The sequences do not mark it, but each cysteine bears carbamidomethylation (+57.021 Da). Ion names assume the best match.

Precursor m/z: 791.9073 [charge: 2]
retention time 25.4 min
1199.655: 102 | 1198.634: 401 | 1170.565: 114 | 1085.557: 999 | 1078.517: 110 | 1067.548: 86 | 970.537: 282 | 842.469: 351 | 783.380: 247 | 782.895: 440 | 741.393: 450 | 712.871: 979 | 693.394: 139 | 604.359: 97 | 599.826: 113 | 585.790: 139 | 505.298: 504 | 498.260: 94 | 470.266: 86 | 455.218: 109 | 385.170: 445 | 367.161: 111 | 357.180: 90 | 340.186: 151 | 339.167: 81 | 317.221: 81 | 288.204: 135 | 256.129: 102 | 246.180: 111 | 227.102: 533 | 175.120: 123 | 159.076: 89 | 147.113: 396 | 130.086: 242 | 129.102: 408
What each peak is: 147.113 y1, 246.180 y2, 317.221 y3, 505.298 y5, 604.359 y6, 842.469 y8, 970.537 y9, 1085.557 y10, 1198.634 y11, 599.826 y11 2+, 712.871 y13 2+, 741.393 y14 2+, 159.076 b2, 256.129 b3, 385.170 b4, 498.260 b5, 1078.517 b10, 129.102 y1-H2O, 130.086 y1-NH3, 1067.548 y10-H2O, 367.161 b4-H2O, 782.895 p-H2O 2+, 783.380 p-NH3 2+, 227.102 internal PE, 340.186 internal PEL
Potential peptides: {"TGPELDQTHVSTAVK": "50%", "TGPEIDQTHVSTAVK": "50%"}
Mass alone cannot separate the I and L versions.
Neutral mass: 1581.800 Da

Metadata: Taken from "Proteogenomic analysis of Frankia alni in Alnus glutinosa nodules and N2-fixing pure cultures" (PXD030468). The sample: organism: Frankia alni; strain: ACN14a. The digest was prepared with trypsin. Acquisition instrument: Q Exactive HF.